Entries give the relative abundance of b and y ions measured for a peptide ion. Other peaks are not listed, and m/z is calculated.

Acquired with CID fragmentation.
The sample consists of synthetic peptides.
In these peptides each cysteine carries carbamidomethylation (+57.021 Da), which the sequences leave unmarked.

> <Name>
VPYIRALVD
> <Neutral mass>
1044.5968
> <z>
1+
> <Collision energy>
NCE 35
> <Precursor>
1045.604
peak|MZ|Intensity|Ion
1|360.192|1|b3
2|417.234|1|y4
3|473.276|2|b4
4|573.336|3|y5
5|629.377|17|b5
6|686.420|3|y6
7|700.414|5|b6
8|813.498|24|b7
9|849.483|11|y7
10|912.567|100|b8
11|946.536|2|y8
//

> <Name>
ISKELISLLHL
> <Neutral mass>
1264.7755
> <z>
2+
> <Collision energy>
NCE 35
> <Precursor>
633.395
peak|MZ|Intensity|Ion
1|201.123|2|b2
2|269.161|30|y2
3|286.176|1|b5^2+
4|329.218|10|b3
5|382.245|14|y3
6|386.234|1|b7^2+
7|404.768|1|y7^2+
8|458.261|28|b4
9|469.289|2|y8^2+
10|495.329|15|y4
11|499.318|1|b9^2+
12|533.337|77|y9^2+
13|567.848|100|b10^2+
14|571.345|33|b5
15|576.853|73|y10^2+
16|582.361|87|y5
17|684.429|44|b6
18|695.445|45|y6
19|771.461|11|b7
20|808.529|36|y7
21|884.545|16|b8
22|937.572|47|y8
23|997.629|26|b9
24|1065.667|10|y9
25|1134.688|1|b10
26|1152.699|4|y10
//

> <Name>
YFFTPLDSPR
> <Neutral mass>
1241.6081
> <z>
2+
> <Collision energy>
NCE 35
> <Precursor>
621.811
peak|MZ|Intensity|Ion
1|175.119|1|y1
2|272.172|2|y2
3|294.161|1|y5^2+
4|311.139|38|b2
5|342.687|5|y6^2+
6|359.204|9|y3
7|393.211|1|y7^2+
8|458.207|22|b3
9|466.745|8|y8^2+
10|474.231|4|y4
11|540.280|2|y9^2+
12|559.255|37|b4
13|587.315|2|y5
14|656.308|1|b5
15|684.367|89|y6
16|769.392|2|b6
17|785.415|46|y7
18|884.419|6|b7
19|932.484|100|y8
20|971.451|2|b8
21|1068.504|1|b9
22|1079.552|1|y9
//

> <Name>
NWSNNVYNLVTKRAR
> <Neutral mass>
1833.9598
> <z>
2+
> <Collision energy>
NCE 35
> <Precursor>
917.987
peak|MZ|Intensity|Ion
1|301.130|18|b2
2|388.162|10|b3
3|402.257|11|y3
4|422.280|2|y7^2+
5|479.301|5|y8^2+
6|502.204|8|b4
7|530.352|21|y4
8|610.367|29|y10^2+
9|616.247|24|b5
10|631.400|27|y5
11|667.389|45|y11^2+
12|715.316|35|b6
13|717.362|31|b12^2+
14|724.410|19|y12^2+
15|730.468|26|y6
16|795.413|34|b13^2+
17|830.931|14|b14^2+
18|843.552|36|y7
19|878.379|43|b7
20|957.595|24|y8
21|992.422|24|b8
22|1105.506|100|b9
23|1120.659|26|y9
24|1204.575|17|b10
25|1219.727|10|y10
26|1305.622|1|b11
27|1333.770|9|y11
28|1433.717|3|b12
29|1447.813|6|y12
30|1534.845|4|y13
31|1589.818|6|b13
32|1660.855|7|b14
//

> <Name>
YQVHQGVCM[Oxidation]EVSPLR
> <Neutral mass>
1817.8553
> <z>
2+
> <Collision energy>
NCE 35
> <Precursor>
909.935
peak|MZ|Intensity|Ion
1|288.203|1|y2
2|292.129|9|b2
3|385.256|16|y3
4|391.198|4|b3
5|424.221|1|y7^2+
6|472.288|43|y4
7|504.236|1|y8^2+
8|528.257|26|b4
9|553.770|1|y9^2+
10|560.239|1|b9^2+
11|571.356|15|y5
12|582.281|1|y10^2+
13|646.310|7|y11^2+
14|656.315|44|b5
15|674.295|4|b11^2+
16|700.399|10|y6
17|713.337|9|b6
18|714.840|96|y12^2+
19|764.374|56|y13^2+
20|766.337|1|b13^2+
21|812.405|30|b7
22|822.879|1|b14^2+
23|828.403|4|y14^2+
24|847.434|8|y7
25|972.436|7|b8
26|1007.465|40|y8
27|1106.533|10|y9
28|1119.471|3|b9
29|1163.555|100|y10
30|1248.514|10|b10
31|1291.613|44|y11
32|1347.582|26|b11
33|1428.672|19|y12
34|1434.614|12|b12
35|1527.741|7|y13
36|1531.667|1|b13
37|1644.751|5|b14
38|1655.799|1|y14
//

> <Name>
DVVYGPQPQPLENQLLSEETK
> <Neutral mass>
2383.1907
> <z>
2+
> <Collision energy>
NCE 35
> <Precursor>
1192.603
peak|MZ|Intensity|Ion
1|377.203|5|y3
2|477.234|8|b4
3|506.246|18|y4
4|534.256|8|b5
5|593.278|54|y5
6|631.309|3|b6
7|652.341|1|y11^2+
8|706.362|32|y6
9|759.367|27|b7
10|813.423|46|y14^2+
11|819.446|21|y7
12|856.420|5|b8
13|947.504|12|y8
14|984.479|35|b9
15|1061.547|32|y9
16|1135.089|8|y20^2+
17|1323.658|6|b12
18|1400.727|100|y12
19|1437.701|6|b13
20|1625.838|85|y14
21|1678.844|13|b15
22|1753.897|3|y15
23|1791.928|16|b16
24|1850.949|3|y16
//

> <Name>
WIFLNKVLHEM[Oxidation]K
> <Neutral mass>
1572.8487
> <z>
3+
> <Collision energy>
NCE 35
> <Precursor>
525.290
peak|MZ|Intensity|Ion
1|147.113|1|y1
2|212.099|1|y3^2+
3|280.628|2|y4^2+
4|294.148|5|y2
5|300.171|13|b2
6|337.171|1|y5^2+
7|386.705|1|y6^2+
8|401.734|1|b6^2+
9|423.191|4|y3
10|447.239|2|b3
11|451.268|2|b7^2+
12|507.774|4|y8^2+
13|507.810|4|b8^2+
14|560.250|8|y4
15|560.323|8|b4
16|564.316|8|y9^2+
17|576.340|1|b9^2+
18|637.850|100|y10^2+
19|640.861|7|b10^2+
20|673.334|5|y5
21|674.366|2|b5
22|694.392|22|y11^2+
23|714.379|4|b11^2+
24|772.402|1|y6
25|802.461|1|b6
26|900.497|1|y7
27|901.529|1|b7
28|1014.540|1|y8
29|1014.614|1|b8
30|1127.624|1|y9
//

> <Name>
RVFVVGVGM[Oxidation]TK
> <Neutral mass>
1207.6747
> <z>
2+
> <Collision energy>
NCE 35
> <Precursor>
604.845
peak|MZ|Intensity|Ion
1|248.160|27|y2
2|256.177|8|b2
3|276.147|1|y5^2+
4|301.195|1|b5^2+
5|329.705|2|b6^2+
6|354.191|2|y7^2+
7|379.240|5|b7^2+
8|395.196|6|y3
9|403.245|12|b3
10|407.750|7|b8^2+
11|452.217|46|y4
12|477.260|3|y9^2+
13|481.268|1|b9^2+
14|502.314|48|b4
15|531.792|4|b10^2+
16|551.286|13|y5
17|601.382|1|b5
18|608.307|3|y6
19|658.404|27|b6
20|707.376|23|y7
21|757.472|100|b7
22|806.444|8|y8
23|814.493|42|b8
24|953.512|9|y9
25|961.529|36|b9
26|1052.581|10|y10
27|1062.576|23|b10
//

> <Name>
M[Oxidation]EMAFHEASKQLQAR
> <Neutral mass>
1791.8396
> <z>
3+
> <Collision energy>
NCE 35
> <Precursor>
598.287
peak|MZ|Intensity|Ion
1|175.119|1|y1
2|244.153|1|y4^2+
3|246.156|1|y2
4|277.085|9|b2
5|308.182|1|y5^2+
6|372.230|3|y6^2+
7|374.215|8|y3
8|382.149|1|b6^2+
9|408.126|11|b3
10|415.746|3|y7^2+
11|446.670|1|b7^2+
12|451.264|10|y8^2+
13|479.163|4|b4
14|482.189|3|b8^2+
15|487.299|12|y4
16|515.786|8|y9^2+
17|525.705|3|b9^2+
18|584.315|19|y10^2+
19|589.752|15|b10^2+
20|615.357|17|y5
21|626.231|1|b5
22|653.781|3|b11^2+
23|657.849|33|y11^2+
24|693.368|67|y12^2+
25|743.452|3|y6
26|758.888|100|y13^2+
27|763.290|3|b6
28|774.353|2|b13^2+
29|809.871|1|b14^2+
30|823.409|15|y14^2+
31|830.484|5|y7
32|892.333|3|b7
33|901.521|4|y8
34|963.370|2|b8
35|1030.564|2|y9
36|1050.402|3|b9
37|1167.623|1|y10
38|1178.497|2|b10
//